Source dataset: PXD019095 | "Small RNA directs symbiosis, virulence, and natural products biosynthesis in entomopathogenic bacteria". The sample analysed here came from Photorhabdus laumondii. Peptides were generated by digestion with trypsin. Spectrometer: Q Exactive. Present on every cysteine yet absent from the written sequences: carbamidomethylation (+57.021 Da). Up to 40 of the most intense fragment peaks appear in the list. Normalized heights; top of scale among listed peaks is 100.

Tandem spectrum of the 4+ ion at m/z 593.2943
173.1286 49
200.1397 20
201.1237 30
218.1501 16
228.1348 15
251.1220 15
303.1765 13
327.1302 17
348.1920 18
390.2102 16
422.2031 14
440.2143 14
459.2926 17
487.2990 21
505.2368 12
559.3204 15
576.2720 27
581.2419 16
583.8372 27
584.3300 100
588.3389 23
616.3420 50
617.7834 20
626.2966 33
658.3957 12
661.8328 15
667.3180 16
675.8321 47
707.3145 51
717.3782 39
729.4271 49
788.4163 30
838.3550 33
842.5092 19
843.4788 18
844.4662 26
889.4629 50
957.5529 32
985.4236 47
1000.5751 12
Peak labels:
m/z 200.1397: y2-18
m/z 201.1237: y2-17
m/z 218.1501: y2
m/z 459.2926: y4
m/z 581.2419: b5
m/z 588.3389: y5
m/z 617.7834: b10-17(2+)
m/z 626.2966: b10(2+)
m/z 667.3180: b11-17(2+)
m/z 675.8321: b11(2+)
m/z 717.3782: y6
m/z 788.4163: y7
m/z 889.4629: y8
Proposed sequence: HRGDDKWELNVMTAEELQAK (0.90)
Modified residues: none
Monoisotopic mass: 2369.1434 Da
Precursor mass error: +2.0 ppm
Intensity explained: 33%
Bond coverage: 9 of 19
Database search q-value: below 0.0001
From protein: Transcription termination/antitermination protein NusA (nusA, A0A6L9JKR9)
Position in protein: 335-354
Order not shown by the fragments: H1-D5, K6-N10, L17-Q18, A19-K20
Likely co-fragmented peptide: QGGTLLEAIQR, 2+, precursor 593.33. Ions: y2 303.1765, y4 487.2990, y5 616.3420, y6 729.4271, y7 842.5092, y9 1000.5751